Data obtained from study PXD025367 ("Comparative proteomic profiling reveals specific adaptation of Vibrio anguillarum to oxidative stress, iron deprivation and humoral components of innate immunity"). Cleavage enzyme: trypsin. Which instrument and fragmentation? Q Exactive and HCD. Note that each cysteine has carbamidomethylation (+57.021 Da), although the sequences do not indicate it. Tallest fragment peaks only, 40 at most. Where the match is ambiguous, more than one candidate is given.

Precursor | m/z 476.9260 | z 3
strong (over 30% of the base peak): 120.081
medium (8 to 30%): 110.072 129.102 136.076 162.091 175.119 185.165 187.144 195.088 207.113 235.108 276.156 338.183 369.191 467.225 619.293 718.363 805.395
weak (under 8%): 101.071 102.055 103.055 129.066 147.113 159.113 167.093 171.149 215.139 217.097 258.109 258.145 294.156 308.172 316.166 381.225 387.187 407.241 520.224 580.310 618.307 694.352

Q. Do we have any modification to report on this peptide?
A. Nope.

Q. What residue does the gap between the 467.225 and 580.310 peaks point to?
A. A difference of 113.085 is observed; it matches leucine or isoleucine (L/I), residue mass 113.084.

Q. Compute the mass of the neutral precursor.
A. Multiplying (m/z − 1.00728) by 3 gives a neutral mass of 1427.756 Da.

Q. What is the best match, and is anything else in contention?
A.
1. VIGHVASANLEYR	confident, 99%

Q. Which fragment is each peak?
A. 102.055 [imm E]; 110.072 [imm H]; 136.076 [imm Y]; 175.119 [y1]; 185.165 [a2]; 258.145 [int VAS]; 294.156 [int GHV]; 308.172 [int IGH]; 338.183 [y2]; 407.241 [b4]; 467.225 [y3]; 580.310 [y4]; 694.352 [y5]

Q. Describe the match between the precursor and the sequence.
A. Theoretical m/z 476.9246; mass error +2.8 ppm.